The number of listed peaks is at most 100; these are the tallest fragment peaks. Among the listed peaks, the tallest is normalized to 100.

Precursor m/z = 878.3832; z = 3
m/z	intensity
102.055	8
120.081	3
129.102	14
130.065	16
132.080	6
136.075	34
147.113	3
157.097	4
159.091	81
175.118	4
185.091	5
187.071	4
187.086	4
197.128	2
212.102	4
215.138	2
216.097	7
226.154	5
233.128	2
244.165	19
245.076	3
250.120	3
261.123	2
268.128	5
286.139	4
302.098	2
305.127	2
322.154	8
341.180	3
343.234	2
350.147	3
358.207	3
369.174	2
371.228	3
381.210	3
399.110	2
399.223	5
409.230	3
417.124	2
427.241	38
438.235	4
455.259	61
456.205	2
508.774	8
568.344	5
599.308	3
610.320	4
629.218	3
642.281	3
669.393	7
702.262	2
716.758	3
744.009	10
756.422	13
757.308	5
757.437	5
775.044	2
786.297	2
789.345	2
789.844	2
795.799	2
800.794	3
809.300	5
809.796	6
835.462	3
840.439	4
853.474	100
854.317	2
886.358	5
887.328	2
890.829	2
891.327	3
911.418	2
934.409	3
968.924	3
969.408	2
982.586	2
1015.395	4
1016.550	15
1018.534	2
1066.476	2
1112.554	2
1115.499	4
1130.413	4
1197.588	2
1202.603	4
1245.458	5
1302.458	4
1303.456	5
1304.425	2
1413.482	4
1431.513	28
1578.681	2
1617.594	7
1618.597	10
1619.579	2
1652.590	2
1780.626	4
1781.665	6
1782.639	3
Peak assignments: 147.113 is y1; 244.165 is y2; 358.207 is y3; 455.259 is y4; 568.344 is y5; 669.393 is y6; 756.422 is y7; 853.474 is y8; 427.241 is y8 2+; 1016.550 is y9; 508.774 is y9 2+; 1202.603 is y10; 226.154 is b2; 341.180 is b3; 456.205 is b4; 642.281 is b5; 757.308 is b6; 886.358 is b7; 1015.395 is b8; 1130.413 is b9; 1245.458 is b10; 1302.458 is b11; 1431.513 is b12; 1617.594 is b13; 809.300 is b13 2+; 890.829 is b14 2+; 129.102 is y1-H2O; 438.235 is y4-NH3; 835.462 is y8-H2O; 1413.482 is b12-H2O; 800.794 is b13-NH3 2+; 157.097 is PS-CO internal; 185.091 is PS internal; 187.071 is GE internal; 197.128 is TI-H2O internal; 212.102 is PN internal; 215.138 is TI internal; 233.128 is YP-CO internal; 245.076 is DE internal; 261.123 is YP internal; 268.128 is PST-H2O internal; 286.139 is PST internal; 302.098 is DGE internal; 322.154 is WY-CO internal; 350.147 is WY internal; 399.223 is PSTI internal; 417.124 is EDDG internal; 610.320 is PSTIPN internal; 629.218 is PDDWD internal; 102.055 is Imm-E; 136.075 is Imm-Y; 159.091 is Imm-W; 809.796 is b13 2+ isotope; 891.327 is b14 2+ isotope; 1303.456 is b11 isotope; 1618.597 is b13 isotope
What it could be:
  KPDDWDEEDDGEWYPSTIPNPK (almost certain)
Mods: none
Chemical formula: C117H161N27O43
Bond coverage: 20 of 21

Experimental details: organism=Marchantia polymorpha. Sample conditions: run type: fraction series; material: thallus with rhizoids; pooled conditions: Tak-1, Tak-2, Mpfer-1, Mpmri-1; extract: strong cation exchange fractionation; fraction: SCX fraction 6. The digest was prepared with trypsin. Measured on Q Exactive Plus (HCD).